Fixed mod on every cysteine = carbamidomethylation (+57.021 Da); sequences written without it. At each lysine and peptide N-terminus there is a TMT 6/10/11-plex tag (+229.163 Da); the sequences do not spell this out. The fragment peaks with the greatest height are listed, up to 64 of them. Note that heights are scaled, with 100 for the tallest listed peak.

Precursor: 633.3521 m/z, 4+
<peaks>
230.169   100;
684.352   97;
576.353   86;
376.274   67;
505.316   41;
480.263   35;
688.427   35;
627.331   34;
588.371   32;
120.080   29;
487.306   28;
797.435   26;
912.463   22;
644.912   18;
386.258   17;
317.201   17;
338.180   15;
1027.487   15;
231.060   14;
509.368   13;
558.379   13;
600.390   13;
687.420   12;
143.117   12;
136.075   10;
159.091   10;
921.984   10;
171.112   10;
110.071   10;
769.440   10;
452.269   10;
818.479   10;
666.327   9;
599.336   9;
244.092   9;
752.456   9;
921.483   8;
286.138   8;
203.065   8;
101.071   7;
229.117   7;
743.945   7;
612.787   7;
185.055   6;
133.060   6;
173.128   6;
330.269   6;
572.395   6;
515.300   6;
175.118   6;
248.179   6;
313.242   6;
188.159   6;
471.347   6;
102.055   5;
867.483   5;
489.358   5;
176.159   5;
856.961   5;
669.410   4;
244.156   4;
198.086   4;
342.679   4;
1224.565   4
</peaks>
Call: SYFGLDDQSIKEIAEK [99%]
Modifications: only the fixed ones; Chemical formula: C106[13C]12H187N22[15N]3O35; Bonds covered: 15 of 15; Species: Mus musculus; Residues the ladder does not order: none
Fragment ions:
<peaks>
230.169   100 <tag ion>;
684.352   97 <b4>;
576.353   86 <y3>;
376.274   67 <y1>;
505.316   41 <y2>;
480.263   35 <b2>;
688.427   35 <y8^2+>;
627.331   34 <b3>;
588.371   32 <y6^2+>;
120.080   29 <F immonium>;
487.306   28 <y2-H2O>;
797.435   26 <b5>;
912.463   22 <b6>;
644.912   18 <y7^2+>;
386.258   17 <unassigned>;
317.201   17 <b1>;
338.180   15 <unassigned>;
1027.487   15 <b7>;
231.060   14 <int DD>;
509.368   13 <unassigned>;
558.379   13 <int SIK>;
600.390   13 <int IKE>;
687.420   12 <int SIKE>;
143.117   12 <int GL-CO>;
136.075   10 <Y immonium>;
159.091   10 <unassigned>;
921.984   10 <b12^2+ isotope>;
171.112   10 <int GL>;
110.071   10 <unassigned>;
769.440   10 <a5>;
452.269   10 <a2>;
818.479   10 <y5>;
666.327   9 <unassigned>;
599.336   9 <a3>;
244.092   9 <int DQ>;
752.456   9 <y9^2+>;
921.483   8 <b12^2+>;
286.138   8 <int GLD>;
203.065   8 <int DD-CO>;
101.071   7 <Q immonium>;
229.117   7 <int LD>;
743.945   7 <y9-NH3^2+>;
612.787   7 <unassigned>;
185.055   6 <unassigned>;
133.060   6 <unassigned>;
173.128   6 <unassigned>;
330.269   6 <unassigned>;
572.395   6 <unassigned>;
515.300   6 <unassigned>;
175.118   6 <unassigned>;
248.179   6 <unassigned>;
313.242   6 <unassigned>;
188.159   6 <unassigned>;
471.347   6 <int IK>;
102.055   5 <E immonium>;
867.483   5 <y11^2+>;
489.358   5 <unassigned>;
176.159   5 <unassigned>;
856.961   5 <b11^2+>;
669.410   4 <unassigned>;
244.156   4 <y2-H2O^2+>;
198.086   4 <unassigned>;
342.679   4 <unassigned>;
1224.565   4 <b9-H2O>
</peaks>

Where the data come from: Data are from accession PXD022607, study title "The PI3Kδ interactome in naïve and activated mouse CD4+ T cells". This sample is of Mus musculus origin. Digestion enzyme: trypsin. MS/MS on Q Exactive Plus, fragmentation by HCD.